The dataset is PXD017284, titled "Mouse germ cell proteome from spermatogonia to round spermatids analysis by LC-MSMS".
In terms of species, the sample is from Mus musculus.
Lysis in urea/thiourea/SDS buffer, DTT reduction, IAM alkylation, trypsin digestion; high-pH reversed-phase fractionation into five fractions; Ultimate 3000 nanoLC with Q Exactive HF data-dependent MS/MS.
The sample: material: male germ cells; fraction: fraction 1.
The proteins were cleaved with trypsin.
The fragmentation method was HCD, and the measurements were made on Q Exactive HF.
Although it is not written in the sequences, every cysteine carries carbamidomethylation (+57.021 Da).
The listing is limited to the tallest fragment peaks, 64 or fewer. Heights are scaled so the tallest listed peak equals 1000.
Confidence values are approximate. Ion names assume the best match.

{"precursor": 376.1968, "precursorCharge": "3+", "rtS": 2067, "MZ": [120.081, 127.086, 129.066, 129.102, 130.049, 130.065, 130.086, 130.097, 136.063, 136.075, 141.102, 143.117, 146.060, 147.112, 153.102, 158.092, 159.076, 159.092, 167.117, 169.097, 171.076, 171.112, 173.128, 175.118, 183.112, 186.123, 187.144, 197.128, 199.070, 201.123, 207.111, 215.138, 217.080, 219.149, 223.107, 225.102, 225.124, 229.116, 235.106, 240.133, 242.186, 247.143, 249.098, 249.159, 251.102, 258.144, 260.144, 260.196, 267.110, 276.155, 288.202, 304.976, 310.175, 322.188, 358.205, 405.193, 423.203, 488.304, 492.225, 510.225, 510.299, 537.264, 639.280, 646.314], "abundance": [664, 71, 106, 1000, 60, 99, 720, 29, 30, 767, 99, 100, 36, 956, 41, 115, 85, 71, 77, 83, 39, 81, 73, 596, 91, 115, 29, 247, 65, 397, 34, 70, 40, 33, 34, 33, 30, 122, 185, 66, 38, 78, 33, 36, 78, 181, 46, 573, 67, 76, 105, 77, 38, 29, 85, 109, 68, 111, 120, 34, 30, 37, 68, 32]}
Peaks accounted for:
| m/z | ion |
|---|---|
| 129.102 | y1-18 |
| 130.086 | y1-17 |
| 136.075 | imm. Y |
| 147.112 | y1 |
| 242.186 | y2-18 |
| 260.144 | b2 |
| 260.196 | y2 |
| 405.193 | b3-18 |
| 423.203 | b3 |
| 488.304 | y4 |
| 492.225 | b4-18 |
| 639.280 | b5 |
Candidate sequences:
#1 KMYSEIDIK (confidence 0.95)
Modified residues: none
Elemental formula: C50H83N11O16S
Precursor mass error: -4.8 ppm
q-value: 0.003
Protein's organism: Mus musculus
Neutral mass: 1125.569 Da